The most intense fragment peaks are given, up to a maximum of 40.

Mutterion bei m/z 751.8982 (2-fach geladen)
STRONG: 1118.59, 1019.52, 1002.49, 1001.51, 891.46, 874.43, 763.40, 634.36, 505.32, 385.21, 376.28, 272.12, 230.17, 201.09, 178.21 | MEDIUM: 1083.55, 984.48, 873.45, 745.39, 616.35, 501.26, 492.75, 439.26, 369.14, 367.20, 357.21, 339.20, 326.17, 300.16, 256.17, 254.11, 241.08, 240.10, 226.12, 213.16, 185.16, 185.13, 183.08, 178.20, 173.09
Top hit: EAALVQQEEEK[TMT6plex]
Match probability: 99%
Molecular formula: C61[13C]4H108N15[15N]O24
Theoretical neutral mass: 1501.7827 Da
Backbone bonds with an ion: 9 of 10
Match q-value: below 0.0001
Source protein: Spliceosome associated factor 3, U4/U6 recycling protein (Sart3, Q9JLI8)
Residues: 588-598
Measured neutral mass: 1501.782 Da
Order not fixed by the main ion series: E1-A2
Identified fragments: y4 (763.40), b3 (272.12), y6 (1019.52), y5 (891.46), y6-NH3 (1002.49), y3 (634.36), y1 (376.28), y7 (1118.59), y2 (505.32), y6-H2O (1001.51), cleaved tag (230.17), b2 (201.09), y5-NH3 (874.43), b4 (385.21), b3-H2O (254.11), y5-H2O (873.45), y6-H2O++ (501.26), y4-H2O (745.39), y3-H2O (616.35), int LV-CO (185.16), a4 (357.21), b4-H2O (367.20), b2-H2O (183.08), int AL (185.13), int LV (213.16), int AAL (256.17), a2 (173.09)

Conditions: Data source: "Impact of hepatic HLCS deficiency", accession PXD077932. Organism: Mus musculus. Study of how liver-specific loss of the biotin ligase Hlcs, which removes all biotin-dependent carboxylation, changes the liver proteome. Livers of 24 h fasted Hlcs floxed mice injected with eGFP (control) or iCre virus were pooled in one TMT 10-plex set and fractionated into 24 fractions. Liver lysed in 8 M urea/TEAB, digested with LysC and trypsin, TMT 10-plex labelled, basic pH reverse-phase fractionation into 24 fractions, each run 2 h on Easy nLC 1200 with Orbitrap Fusion Lumos, HCD MS2. Sample conditions: run type: fraction series; material: liver; genotype: Hlcs floxed; time: 24 h fasted; tmt mix: eGFP-injected control and iCre-injected Hlcs liver knockout; fraction: 23. Digestion: trypsin. These are HCD spectra acquired on Orbitrap Fusion Lumos.